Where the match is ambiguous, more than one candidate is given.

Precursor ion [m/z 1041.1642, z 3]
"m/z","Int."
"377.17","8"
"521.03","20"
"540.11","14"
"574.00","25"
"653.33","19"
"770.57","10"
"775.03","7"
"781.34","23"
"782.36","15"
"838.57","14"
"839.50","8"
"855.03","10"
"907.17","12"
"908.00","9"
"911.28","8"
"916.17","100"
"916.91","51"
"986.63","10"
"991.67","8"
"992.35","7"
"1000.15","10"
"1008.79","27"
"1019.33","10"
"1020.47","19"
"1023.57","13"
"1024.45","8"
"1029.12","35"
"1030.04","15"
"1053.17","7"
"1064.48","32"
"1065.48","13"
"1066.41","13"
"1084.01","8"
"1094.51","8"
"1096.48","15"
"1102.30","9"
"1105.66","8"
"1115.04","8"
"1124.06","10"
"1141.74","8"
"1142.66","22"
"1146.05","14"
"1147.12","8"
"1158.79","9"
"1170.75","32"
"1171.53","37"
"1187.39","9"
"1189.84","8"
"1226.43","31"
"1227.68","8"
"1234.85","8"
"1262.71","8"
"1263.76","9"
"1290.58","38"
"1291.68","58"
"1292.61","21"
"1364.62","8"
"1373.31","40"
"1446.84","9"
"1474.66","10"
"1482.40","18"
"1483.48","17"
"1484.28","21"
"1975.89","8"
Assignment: (tmt)-FYLQGPEPEPGQ(deam)GTEDRFVMYMGSR
ID confidence: 0.45
Next best: (tmt)-FYLQGPEPEPGQGTEDRFVMYMGSR at M+1 - 0.25; (tmt)-FYLQ(deam)GPEPEPGQGTEDRFVMYMGSR - 0.15
Source protein: Laminin subunit alpha-5 (LAMA5, O15230)
Ions assigned (best match): y16(2+) or y24(3+) = 916.17; y23(2+) = 1291.68; y24(2+) = 1373.31; b9 = 1290.58; y18(2+) = 1029.12; y21(2+) = 1170.75; b7 = 1064.48; y22-H2O(2+) or y22-NH3(2+) = 1226.43; y9(2+) = 574.00; b4 = 781.34; y20(2+) = 1142.66; y18-H2O(2+) = 1020.47; b3 = 653.33; b4+i = 782.36; b2 = 540.11; b17(2+) = 1066.41; b7+i = 1065.48; b24(2+) or y12-NH3 = 1474.66; b16 = 1975.89; b1 = 377.17; y22(2+) = 1234.85; a9 = 1262.71; b19(2+) = 1189.84; y13(2+) = 775.03

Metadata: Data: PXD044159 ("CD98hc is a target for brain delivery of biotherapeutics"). The specimen is from Homo sapiens. Cleavage enzyme: trypsin. Fragmentation was carried out by CID, with Orbitrap Fusion as the instrument. Fragment masses are of low resolution, good to about 0.5 m/z.